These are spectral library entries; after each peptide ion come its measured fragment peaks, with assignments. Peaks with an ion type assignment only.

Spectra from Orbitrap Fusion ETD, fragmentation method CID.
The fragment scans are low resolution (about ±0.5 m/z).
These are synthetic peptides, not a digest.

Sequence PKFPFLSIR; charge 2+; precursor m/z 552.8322
226.14 31 b2
345.23 2 a3
355.24 3 b3-H2O
373.26 50 b3
374.26 8 b3 isotope
375.26 3 y3
440.36 7 y7(2+)
504.42 12 y8(2+)
544.10 12 p-H2O(2+)
635.49 3 y5
730.54 2 b6
732.51 100 y6
733.49 36 y6 isotope
879.54 91 y7
880.51 40 y7 isotope
930.58 2 b8
Probability correct: 0.99

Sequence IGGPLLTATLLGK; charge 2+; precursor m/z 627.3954
204.12 6 y2
317.25 7 y3
325.24 5 b4
410.32 8 a5
430.34 6 y4
438.32 25 b5
439.26 5 b5 isotope
504.95 4 y10-H2O(2+)
514.07 36 y10(2+)
523.39 11 a6
531.38 11 y5
533.57 13 y11-H2O(2+)
542.53 45 y11(2+)
551.36 46 b6
552.36 11 b6 isotope
602.42 23 y6
603.39 6 y6 isotope
618.60 27 p-H2O(2+)
634.47 6 b7-H2O
703.46 100 y7
704.41 34 y7 isotope
816.57 36 y8
817.56 12 y8 isotope
919.50 4 b10-H2O
929.62 6 y9
937.53 7 b10
1026.66 8 y10
1027.66 4 y10 isotope
1032.68 5 b11-H2O
1050.65 13 b11
1051.64 5 b11 isotope
1083.70 10 y11
1084.65 5 y11 isotope
1140.66 15 y12
1141.66 7 y12 isotope
Probability correct: 0.99

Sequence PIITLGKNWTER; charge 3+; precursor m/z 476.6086
183.15 49 a2
211.23 39 b2
324.24 12 b3
405.19 21 y3
445.69 22 y7(2+)
502.42 25 y8(2+)
553.07 100 y9(2+)
591.41 21 y4
600.60 47 y10-H2O(2+)
666.04 64 y11(2+)
705.33 20 y5
Probability correct: 0.90